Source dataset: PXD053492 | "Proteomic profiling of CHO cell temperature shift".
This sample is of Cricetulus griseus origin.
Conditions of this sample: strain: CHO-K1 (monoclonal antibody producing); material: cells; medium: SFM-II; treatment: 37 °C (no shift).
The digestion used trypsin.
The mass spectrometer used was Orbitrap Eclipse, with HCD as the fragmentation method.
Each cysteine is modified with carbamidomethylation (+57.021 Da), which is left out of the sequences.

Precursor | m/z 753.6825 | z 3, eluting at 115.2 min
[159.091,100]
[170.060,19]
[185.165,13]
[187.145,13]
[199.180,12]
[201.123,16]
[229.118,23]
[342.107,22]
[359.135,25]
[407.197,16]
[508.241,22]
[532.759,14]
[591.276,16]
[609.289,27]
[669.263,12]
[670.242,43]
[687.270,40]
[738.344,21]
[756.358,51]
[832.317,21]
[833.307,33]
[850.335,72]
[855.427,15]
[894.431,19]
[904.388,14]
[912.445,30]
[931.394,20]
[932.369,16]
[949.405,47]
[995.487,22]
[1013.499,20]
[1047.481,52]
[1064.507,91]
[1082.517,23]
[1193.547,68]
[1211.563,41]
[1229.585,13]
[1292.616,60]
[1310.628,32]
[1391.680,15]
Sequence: WGDAGAEYVVESTGVLTTM[Oxidation]EK
Estimated confidence: 90%
Not ruled out: n/a
Mods: oxidation on M19; Molecular formula: C98H151N23O36S; Calculated monoisotopic mass: 2258.0413 Da; Neutral mass: 2258.026 Da
Labelled peaks:
[159.091,100] [imm(W)]
[170.060,19] [none]
[185.165,13] [none]
[187.145,13] [none]
[199.180,12] [none]
[201.123,16] [none]
[229.118,23] [none]
[342.107,22] [none]
[359.135,25] [b3]
[407.197,16] [none]
[508.241,22] [none]
[532.759,14] [y10-18^2+]
[591.276,16] [none]
[609.289,27] [none]
[669.263,12] [b7-18]
[670.242,43] [none]
[687.270,40] [b7]
[738.344,21] [none]
[756.358,51] [none]
[832.317,21] [b8-18]
[833.307,33] [none]
[850.335,72] [b8]
[855.427,15] [none]
[894.431,19] [none]
[904.388,14] [none]
[912.445,30] [none]
[931.394,20] [b9-18]
[932.369,16] [none]
[949.405,47] [b9]
[995.487,22] [none]
[1013.499,20] [none]
[1047.481,52] [none]
[1064.507,91] [none]
[1082.517,23] [none]
[1193.547,68] [none]
[1211.563,41] [y11]
[1229.585,13] [none]
[1292.616,60] [y12-18]
[1310.628,32] [y12]
[1391.680,15] [none]